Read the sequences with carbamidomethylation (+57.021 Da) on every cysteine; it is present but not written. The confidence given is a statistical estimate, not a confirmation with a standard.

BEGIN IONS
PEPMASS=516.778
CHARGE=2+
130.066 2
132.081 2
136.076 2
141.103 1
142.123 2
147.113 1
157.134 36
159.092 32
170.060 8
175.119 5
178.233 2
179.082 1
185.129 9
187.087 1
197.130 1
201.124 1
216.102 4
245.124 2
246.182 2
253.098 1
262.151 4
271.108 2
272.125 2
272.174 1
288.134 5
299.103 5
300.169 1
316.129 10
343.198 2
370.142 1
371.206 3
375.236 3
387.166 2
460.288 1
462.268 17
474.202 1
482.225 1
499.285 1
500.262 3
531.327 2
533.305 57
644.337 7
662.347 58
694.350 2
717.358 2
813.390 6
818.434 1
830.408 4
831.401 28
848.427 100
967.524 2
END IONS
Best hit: AIWEASISR, probability 0.99
Monoisotopic mass: 1031.5400 Da
Explained intensity: 86%
Bond coverage: 7 of 8
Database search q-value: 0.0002
Matched peaks:
- 848.427: y7+
- 662.347: y6+
- 533.305: y5+
- 157.134: a2+
- 159.092: immonium W
- 831.401: y7-NH3+
- 462.268: y4+
- 316.129: int WE
- 185.129: b2+
- 644.337: y6-H2O+
- 175.119: y1+
- 288.134: int WE-CO
- 830.408: y7-H2O+
- 262.151: y2+
- 371.206: b3+
- 375.236: y3+
- 245.124: y2-NH3+
- 387.166: int WEA
- 474.202: int WEAS
- 272.174: int IW-CO
- 201.124: int SI
- 300.169: int IW

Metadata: The study's record names Spodoptera frugiperda and Trichoplusia ni. Sample details: strain: High Five; material: cells; extract: tryptic peptides, high pH reversed-phase prefractionated; method: MaxQuant Andromeda peak list, HCD FTMS. The proteins underwent trypsin digestion. Note that fragments of known charge are reported as if singly charged.